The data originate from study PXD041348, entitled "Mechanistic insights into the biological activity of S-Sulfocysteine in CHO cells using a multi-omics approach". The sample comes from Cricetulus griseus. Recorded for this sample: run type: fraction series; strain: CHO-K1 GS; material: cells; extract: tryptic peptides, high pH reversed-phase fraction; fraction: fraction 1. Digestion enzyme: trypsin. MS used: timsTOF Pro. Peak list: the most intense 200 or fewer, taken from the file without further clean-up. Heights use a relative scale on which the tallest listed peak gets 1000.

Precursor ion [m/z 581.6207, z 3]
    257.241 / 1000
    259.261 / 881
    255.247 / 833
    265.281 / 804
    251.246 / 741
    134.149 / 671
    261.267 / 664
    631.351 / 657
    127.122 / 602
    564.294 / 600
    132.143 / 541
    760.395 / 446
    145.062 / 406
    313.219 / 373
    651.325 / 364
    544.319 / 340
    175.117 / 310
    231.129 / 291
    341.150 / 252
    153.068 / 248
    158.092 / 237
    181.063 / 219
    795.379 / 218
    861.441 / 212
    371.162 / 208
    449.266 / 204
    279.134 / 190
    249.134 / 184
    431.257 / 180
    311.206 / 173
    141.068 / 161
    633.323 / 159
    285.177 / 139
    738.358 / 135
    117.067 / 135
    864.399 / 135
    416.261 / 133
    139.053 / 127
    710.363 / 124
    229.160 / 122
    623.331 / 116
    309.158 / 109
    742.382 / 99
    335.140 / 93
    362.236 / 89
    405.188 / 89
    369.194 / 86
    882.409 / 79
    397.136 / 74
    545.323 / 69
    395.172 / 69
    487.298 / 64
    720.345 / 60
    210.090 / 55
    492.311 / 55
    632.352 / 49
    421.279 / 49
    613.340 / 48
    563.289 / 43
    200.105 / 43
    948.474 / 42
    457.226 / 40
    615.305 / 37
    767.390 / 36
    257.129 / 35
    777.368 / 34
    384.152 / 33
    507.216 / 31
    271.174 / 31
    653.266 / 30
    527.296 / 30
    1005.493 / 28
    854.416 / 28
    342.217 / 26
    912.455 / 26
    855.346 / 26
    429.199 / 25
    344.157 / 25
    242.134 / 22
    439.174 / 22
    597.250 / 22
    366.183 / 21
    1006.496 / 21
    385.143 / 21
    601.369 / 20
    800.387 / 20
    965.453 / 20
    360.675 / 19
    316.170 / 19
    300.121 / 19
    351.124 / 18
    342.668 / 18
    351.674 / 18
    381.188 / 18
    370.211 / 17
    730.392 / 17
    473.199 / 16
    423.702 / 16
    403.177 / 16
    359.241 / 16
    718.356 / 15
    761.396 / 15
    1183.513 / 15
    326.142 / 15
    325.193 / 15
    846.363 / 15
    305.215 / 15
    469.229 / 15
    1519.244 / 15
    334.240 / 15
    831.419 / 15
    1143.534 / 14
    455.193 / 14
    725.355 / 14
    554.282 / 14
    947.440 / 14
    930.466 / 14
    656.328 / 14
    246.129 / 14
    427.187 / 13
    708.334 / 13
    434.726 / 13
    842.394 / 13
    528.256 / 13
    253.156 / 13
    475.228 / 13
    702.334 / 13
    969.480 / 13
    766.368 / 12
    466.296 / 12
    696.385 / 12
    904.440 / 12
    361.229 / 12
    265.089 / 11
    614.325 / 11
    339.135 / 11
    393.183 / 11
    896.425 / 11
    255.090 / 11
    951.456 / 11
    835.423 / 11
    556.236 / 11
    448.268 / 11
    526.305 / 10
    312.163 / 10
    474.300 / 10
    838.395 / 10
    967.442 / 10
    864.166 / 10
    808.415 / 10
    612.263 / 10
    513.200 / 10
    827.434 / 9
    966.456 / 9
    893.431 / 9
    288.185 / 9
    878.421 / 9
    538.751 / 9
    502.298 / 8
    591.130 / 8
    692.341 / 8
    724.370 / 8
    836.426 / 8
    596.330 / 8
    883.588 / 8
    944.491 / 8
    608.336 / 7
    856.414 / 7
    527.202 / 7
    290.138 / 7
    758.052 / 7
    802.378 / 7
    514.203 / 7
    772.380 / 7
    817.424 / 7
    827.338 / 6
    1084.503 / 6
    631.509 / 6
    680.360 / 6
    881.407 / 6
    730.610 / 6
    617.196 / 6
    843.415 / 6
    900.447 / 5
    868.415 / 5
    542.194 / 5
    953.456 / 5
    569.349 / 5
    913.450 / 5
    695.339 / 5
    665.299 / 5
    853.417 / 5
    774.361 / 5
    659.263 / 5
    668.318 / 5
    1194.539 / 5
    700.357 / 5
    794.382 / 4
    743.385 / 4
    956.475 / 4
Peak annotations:
mz,ion
175.117,y1+
359.241,y3+
416.261,y4+
487.298,y5+
544.319,y6+
631.351,y7+
760.395,y8+
861.441,y9+
948.474,y10+
1005.493,y11+
362.236,b1+
449.266,b2+
564.294,b3+
651.325,b4+
738.358,b5+
795.379,b6+
882.409,b7+
158.092,y1-NH3+
271.174,y2-NH3+
342.217,y3-NH3+
527.296,y6-NH3+
613.340,y7-H2O+
614.325,y7-NH3+
742.382,y8-H2O+
930.466,y10-H2O+
431.257,b2-H2O+
720.345,b5-H2O+
777.368,b6-H2O+
864.399,b7-H2O+
965.453,b8-H2O+
334.240,a1+
623.331,a4+
710.363,a5+
854.416,a7+
305.215,cleaved tag
127.122,reporter
132.143,reporter
134.149,reporter
545.323,y6+ iso1
632.352,y7+ iso1
743.385,y8-H2O+ iso1
761.396,y8+ iso1
966.456,b8-H2O+ iso1
1006.496,y11+ iso1
Interpretation: [TMTpro]-GSDSSGSTESGAGAIR
Reliability: 0.99
PTMs: a TMTpro tag on the N-terminus
Calculated monoisotopic mass: 1741.8403 Da
Bond coverage: 14 of 15
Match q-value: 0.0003
Organism: Cricetulus griseus
Observed mass: 1741.840 Da